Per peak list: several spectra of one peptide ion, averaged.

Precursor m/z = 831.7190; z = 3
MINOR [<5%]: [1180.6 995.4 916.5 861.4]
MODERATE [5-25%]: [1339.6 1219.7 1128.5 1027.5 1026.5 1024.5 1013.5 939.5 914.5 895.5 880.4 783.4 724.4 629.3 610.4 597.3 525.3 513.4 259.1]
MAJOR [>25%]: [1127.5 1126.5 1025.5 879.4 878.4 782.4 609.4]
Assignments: y7 = 878.4, y8 = 1025.5, y8^2 = 513.4, y9 = 1126.5, b5 = 525.3, b7 = 782.4, b8 = 895.5, b9 = 1024.5, y7-NH3 = 861.4, y20-H2O^2 = 1180.6, a12 = 1339.6, b7 13C = 783.4, y7 13C = 879.4, y8 13C = 1026.5, y9 13C = 1127.5
What it could be:
1) DPQLAAWIEEN(deam)VTFPC(cam)TMVDR, probable
Molecular formula: C109H165N27O36S2
Protein: D-mannonate oxidoreductase (uxuB, P39160)
Protein positions: 207-227
Residues whose order the peaks leave open: D1-A5, A6-W7, E10-V12, P15-R21

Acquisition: The sample was taken from Escherichia coli. Frag. method: HCD. Fragment tolerance: 0.5 m/z.